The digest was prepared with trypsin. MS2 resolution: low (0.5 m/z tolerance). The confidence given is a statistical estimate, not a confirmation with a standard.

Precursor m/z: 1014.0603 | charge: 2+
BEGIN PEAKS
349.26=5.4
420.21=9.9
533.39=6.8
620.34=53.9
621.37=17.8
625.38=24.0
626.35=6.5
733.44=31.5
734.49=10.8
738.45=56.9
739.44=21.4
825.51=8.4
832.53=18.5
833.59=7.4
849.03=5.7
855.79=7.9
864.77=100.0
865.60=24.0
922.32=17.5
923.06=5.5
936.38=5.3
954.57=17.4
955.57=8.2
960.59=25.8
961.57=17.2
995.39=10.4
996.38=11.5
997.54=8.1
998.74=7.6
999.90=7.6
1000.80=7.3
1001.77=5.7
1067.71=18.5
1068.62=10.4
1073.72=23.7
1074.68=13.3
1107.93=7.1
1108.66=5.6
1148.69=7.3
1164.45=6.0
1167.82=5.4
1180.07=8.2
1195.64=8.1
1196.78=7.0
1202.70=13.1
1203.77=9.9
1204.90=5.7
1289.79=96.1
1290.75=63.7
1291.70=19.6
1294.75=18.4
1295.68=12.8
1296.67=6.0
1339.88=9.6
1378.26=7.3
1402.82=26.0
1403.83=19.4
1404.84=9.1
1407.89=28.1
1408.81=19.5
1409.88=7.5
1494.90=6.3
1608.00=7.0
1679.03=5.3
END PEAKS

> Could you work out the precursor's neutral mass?
From (m/z − 1.00728) × 2 we get 2026.106 Da.

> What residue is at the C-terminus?
K (lysine).

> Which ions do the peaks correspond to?
y3+: 349.26
y4+: 420.21
y5+: 533.39
y6+: 620.34
y7+: 733.44
y8+: 832.53
y9+: 960.59
y10+: 1073.72
y11+: 1202.70
y12+: 1289.79
y13+: 1402.82
y16++: 864.77
y17++: 922.32
b6+: 625.38
b7+: 738.45
b8+: 825.51
b9+: 954.57
b10+: 1067.71
b11+: 1195.64
b12+: 1294.75
b13+: 1407.89
b14+: 1494.90
b15+: 1608.00
b16+: 1679.03
b9-H2O+: 936.38
y6+ M+1: 621.37
b6+ M+1: 626.35
y7+ M+1: 734.49
b7+ M+1: 739.44
y8+ M+1: 833.59
b9+ M+1: 955.57
y9+ M+1: 961.57
b10+ M+1: 1068.62
y10+ M+1: 1074.68
b11+ M+1: 1196.78
y11+ M+1: 1203.77
y12+ M+1: 1290.75
b12+ M+1: 1295.68
y13+ M+1: 1403.83
b13+ M+1: 1408.81

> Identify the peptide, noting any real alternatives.
ALDPDLISEIQVISLADSK, 90%

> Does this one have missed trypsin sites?
None.